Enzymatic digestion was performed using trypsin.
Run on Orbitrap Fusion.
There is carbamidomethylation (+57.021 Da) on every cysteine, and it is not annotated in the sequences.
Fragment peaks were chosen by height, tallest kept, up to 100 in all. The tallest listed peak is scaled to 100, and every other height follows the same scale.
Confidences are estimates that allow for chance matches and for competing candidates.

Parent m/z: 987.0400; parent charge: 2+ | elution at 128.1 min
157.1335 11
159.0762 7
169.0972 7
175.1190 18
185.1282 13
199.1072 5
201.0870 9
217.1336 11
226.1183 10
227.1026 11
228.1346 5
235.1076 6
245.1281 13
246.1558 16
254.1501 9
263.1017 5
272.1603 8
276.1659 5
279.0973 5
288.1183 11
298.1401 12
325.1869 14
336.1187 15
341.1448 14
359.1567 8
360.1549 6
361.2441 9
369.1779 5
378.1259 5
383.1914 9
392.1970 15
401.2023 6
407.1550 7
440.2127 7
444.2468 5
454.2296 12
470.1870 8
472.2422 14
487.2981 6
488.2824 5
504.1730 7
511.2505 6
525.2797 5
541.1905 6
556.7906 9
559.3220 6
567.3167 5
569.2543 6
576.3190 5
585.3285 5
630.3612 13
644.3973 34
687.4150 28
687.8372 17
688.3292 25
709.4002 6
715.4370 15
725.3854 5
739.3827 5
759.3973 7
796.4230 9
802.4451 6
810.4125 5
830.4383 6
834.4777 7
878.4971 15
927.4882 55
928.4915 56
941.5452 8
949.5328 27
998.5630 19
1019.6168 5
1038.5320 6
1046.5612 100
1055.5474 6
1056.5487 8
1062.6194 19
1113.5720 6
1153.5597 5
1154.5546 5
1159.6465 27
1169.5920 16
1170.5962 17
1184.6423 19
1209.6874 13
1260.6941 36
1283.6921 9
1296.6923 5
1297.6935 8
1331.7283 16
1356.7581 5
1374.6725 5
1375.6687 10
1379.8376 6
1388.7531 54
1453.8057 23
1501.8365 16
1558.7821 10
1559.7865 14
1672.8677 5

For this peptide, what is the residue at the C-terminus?
Arginine, symbol R.

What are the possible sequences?
ALSAELGATLPFDSLAQLR, very high

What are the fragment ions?
* 157.1335 = a2
* 175.1190 = y1
* 185.1282 = b2
* 254.1501 = b3-H2O
* 272.1603 = b3
* 288.1183 = internal SAE
* 325.1869 = b4-H2O
* 360.1549 = internal PFD
* 401.2023 = internal LSAE
* 444.2468 = a5
* 454.2296 = b5-H2O
* 472.2422 = b5
* 487.2981 = y4
* 567.3167 = b6-H2O
* 585.3285 = b6
* 687.4150 = y6
* 796.4230 = b9-H2O
* 802.4451 = y7
* 1046.5612 = y9
* 1159.6465 = y10
* 1260.6941 = y11
* 1331.7283 = y12
* 1388.7531 = y13
* 1501.8365 = y14
Likely also present: DGYANPFFIAYAPSVTLK/2 at m/z 987.50, with b3 336.1187, y3 361.2441, b4 407.1550, y6 644.3973, y7 715.4370, y8 878.4971, y9 949.5328, y10 1062.6194, y11 1209.6874, y12 1356.7581, y13 1453.8057